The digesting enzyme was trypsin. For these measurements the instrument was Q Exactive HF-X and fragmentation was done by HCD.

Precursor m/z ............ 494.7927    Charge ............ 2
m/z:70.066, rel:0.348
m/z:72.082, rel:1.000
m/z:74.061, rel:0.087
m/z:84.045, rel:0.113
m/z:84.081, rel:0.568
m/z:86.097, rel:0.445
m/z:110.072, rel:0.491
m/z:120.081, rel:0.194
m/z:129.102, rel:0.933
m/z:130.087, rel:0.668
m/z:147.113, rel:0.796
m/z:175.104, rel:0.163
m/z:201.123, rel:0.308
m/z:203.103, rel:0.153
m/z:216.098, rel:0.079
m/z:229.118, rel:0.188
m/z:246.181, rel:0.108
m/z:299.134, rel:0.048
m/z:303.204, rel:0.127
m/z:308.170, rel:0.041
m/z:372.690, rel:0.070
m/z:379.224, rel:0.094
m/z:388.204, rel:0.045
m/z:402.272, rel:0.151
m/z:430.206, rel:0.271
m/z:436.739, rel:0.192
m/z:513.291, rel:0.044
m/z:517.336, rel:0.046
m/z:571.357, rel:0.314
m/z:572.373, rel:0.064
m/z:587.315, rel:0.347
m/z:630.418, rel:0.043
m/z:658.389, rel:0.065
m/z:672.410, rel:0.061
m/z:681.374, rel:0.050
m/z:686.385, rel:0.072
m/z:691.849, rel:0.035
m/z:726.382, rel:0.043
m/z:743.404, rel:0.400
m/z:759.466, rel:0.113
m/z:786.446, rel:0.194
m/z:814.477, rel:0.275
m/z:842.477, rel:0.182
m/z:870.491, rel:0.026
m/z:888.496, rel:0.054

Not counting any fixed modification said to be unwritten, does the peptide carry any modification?
Nope.

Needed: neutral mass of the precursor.
Multiplying (m/z − 1.00728) by 2 gives a neutral mass of 987.571 Da.

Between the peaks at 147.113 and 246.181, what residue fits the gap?
The spacing comes out at 99.068. That corresponds to valine (V), residue mass 99.068.

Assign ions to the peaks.
y1 +K 147.11 | y2 +V 246.18 | y3 +G 303.20 | y4 +V 402.27 | b5 587.32 | b6 +V 686.39 | b7 +G 743.40 | b8 +V 842.48 | y1-H2O 129.10 | y1-NH3 130.09 | y8-H2O 814.48 | b7-NH3 726.38 | a6 658.39 | int SI 201.12 | int EV 229.12 | immonium V 72.08 | immonium T 74.06 | immonium E-H2O 84.05 | immonium K-NH3 84.08 | immonium L/I 86.10

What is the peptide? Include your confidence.
RTSIEVGVK
How sure: 99%

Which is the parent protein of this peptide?
POU domain, class 3, transcription factor 1 (Pou3f1, P21952), residues 341 to 349.

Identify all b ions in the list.
b5, b6, b7 and b8.

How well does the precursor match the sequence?
Using the theoretical m/z of 494.7929, one obtains an error of -0.5 ppm.